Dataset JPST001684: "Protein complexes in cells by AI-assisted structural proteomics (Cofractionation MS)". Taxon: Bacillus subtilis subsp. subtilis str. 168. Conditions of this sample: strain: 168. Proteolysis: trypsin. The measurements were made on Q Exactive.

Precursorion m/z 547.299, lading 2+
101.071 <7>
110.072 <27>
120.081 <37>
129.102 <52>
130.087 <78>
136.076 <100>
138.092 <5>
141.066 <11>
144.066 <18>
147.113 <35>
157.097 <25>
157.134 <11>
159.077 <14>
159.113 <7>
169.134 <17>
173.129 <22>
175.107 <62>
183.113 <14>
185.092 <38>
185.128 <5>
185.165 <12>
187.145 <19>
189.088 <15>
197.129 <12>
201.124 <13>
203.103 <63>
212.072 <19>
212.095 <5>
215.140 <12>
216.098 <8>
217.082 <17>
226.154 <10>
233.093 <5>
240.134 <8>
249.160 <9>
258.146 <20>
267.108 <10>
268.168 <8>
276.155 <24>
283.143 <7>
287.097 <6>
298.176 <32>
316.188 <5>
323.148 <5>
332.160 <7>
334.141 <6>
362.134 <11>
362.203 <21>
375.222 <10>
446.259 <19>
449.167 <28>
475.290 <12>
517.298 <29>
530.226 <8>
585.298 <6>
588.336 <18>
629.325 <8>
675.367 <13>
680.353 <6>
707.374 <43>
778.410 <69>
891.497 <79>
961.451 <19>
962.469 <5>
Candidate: TTLATMLSQK
Conf.: 99%
Not ruled out: nothing close
Mods: none; Molecular formula: C46H84N12O16S; Calculated mass: 1092.5849 Da; Explained intensity: 56%; Bond coverage: 6 of 9; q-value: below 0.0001; From protein: Deoxyguanosine kinase (dgk, P37530); Residues: 18-27; Protein's organism: Bacillus subtilis; Residues whose order the peaks leave open: T5-M6, S8-Q9
Peak labels: 147.113 y1; 362.203 y3; 475.290 y4; 707.374 y6; 778.410 y7; 891.497 y8; 446.259 y8 2+; 203.103 b2; 316.188 b3; 129.102 y1-H2O; 130.087 y1-NH3; 258.146 y2-NH3; 185.092 b2-H2O; 298.176 b3-H2O; 175.107 a2; 157.134 int(LA-CO); 173.129 int(LS-CO); 183.113 int(LS-H2O); 185.128 int(LA); 187.145 int(TL-CO); 197.129 int(TL-H2O); 201.124 int(LS); 215.140 int(TL); 216.098 int(SQ); 233.093 int(TM); 101.071 immonium Q